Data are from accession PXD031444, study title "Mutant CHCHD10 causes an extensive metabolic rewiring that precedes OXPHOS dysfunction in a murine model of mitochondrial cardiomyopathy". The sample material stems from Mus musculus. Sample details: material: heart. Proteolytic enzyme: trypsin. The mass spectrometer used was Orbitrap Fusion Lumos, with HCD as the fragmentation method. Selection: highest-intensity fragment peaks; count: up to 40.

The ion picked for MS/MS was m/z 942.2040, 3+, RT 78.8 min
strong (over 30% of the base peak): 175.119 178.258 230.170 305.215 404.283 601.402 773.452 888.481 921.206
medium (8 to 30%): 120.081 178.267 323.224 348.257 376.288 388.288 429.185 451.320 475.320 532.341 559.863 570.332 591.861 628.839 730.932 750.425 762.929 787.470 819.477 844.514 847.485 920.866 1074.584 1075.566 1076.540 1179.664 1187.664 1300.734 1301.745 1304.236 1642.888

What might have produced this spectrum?
[+304.2071]-VAGM[+15.9949]AK[+304.2071]PNMIISVN[+0.9840]GDLVTIR, 99%

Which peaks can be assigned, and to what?
- y1, 175.119
- intact tag, 305.215
- a1, 376.288
- b1, 404.283
- b2, 475.320
- b3, 532.341
- b6²⁺, 591.861
- y5, 601.402
- b5, 750.425
- b9²⁺, 762.929
- y7, 773.452
- b10²⁺, 819.477
- y8, 888.481
- prec-CH4SO³⁺, 920.866
- prec-CH4SO³⁺ isotope, 921.206
- y10, 1074.584
- y11, 1187.664
- y12, 1300.734
- y12 isotope, 1301.745
- y15, 1642.888

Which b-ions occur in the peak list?
b1, b2, b3, b5, b6, b9 and b10.

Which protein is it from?
Fatty acid-binding protein, adipocyte (Fabp4, P04117), residues 33 to 53.

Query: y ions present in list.
y1, y5, y7, y8, y10, y11, y12 and y15.

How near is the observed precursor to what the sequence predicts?
Since the calculated m/z is 942.2022, the error works out to +1.9 ppm.